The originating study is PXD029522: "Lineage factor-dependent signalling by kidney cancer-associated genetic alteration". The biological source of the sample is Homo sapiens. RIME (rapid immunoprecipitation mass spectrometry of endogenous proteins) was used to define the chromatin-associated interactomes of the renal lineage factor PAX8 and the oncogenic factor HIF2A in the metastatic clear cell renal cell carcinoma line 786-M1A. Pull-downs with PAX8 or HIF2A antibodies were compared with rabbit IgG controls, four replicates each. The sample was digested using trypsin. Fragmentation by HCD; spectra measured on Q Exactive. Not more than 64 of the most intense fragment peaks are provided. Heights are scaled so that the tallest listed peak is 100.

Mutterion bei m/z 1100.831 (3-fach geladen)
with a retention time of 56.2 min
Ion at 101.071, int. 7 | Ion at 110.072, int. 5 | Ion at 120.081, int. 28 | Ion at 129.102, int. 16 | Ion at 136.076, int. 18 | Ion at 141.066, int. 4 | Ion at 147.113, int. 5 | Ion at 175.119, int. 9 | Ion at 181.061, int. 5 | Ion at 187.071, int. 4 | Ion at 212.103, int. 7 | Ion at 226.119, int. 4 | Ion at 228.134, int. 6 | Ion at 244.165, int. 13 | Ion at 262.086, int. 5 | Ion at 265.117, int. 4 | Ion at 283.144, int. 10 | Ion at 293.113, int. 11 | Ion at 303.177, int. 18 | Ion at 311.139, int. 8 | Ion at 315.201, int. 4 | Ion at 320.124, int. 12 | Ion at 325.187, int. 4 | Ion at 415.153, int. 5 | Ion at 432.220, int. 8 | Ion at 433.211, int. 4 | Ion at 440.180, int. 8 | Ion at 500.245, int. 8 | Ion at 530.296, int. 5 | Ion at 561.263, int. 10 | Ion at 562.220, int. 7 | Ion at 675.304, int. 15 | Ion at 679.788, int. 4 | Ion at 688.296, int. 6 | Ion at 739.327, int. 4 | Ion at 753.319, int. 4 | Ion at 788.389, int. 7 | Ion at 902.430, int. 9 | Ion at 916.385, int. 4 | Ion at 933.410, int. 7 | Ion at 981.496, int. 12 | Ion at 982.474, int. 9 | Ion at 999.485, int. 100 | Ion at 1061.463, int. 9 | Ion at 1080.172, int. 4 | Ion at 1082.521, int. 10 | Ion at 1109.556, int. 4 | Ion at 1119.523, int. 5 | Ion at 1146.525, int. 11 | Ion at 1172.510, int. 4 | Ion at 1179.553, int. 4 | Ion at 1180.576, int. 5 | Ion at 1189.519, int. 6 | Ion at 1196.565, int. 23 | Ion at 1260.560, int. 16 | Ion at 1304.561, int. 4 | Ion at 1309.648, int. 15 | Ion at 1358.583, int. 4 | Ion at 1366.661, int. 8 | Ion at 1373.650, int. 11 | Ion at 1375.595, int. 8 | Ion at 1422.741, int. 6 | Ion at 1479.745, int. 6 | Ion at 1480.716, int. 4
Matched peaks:
- y1 +R, 175.119
- y2 +Q, 303.177
- y3 +E, 432.220
- y4 +E, 561.263
- y5 +N, 675.304
- y6 +L, 788.389
- y7 +N, 902.430
- y8 +P, 999.485
- y8++, 500.245
- y9 +M(+15.99), 1146.525
- y10 +N, 1260.560
- y11 +L, 1373.650
- b2 +AD, 187.071
- b4 +NN, 415.153
- b5 +F, 562.220
- b8 +NKE, 933.410
- b9 +Q, 1061.463
- b10 +Q, 1189.519
- b11 +N(+0.98), 1304.561
- b12 +A, 1375.595
- b12++, 688.296
- y9-CH4SO, 1082.521
- y10-CH4SO, 1196.565
- y11-CH4SO, 1309.648
- y12-CH4SO, 1422.741
- b8-NH3, 916.385
- b12-NH3++, 679.788
- b13-NH3++, 753.319
- PN internal, 212.103
- LN internal, 228.134
- NM(+15.99) internal, 262.086
- YE-CO internal, 265.117
- FY-CO internal, 283.144
- YE internal, 293.113
- FY internal, 311.139
- PNL internal, 325.187
- FYE internal, 440.180
- immonium Q, 101.071
- immonium F, 120.081
- immonium Y, 136.076
Hits:
#1 ADNNFNKEQQN(+0.98)AFYEILNM(+15.99)PNLNEEQR - secure
Residues whose order the peaks leave open: A1-D2, N6-E8, F13-I16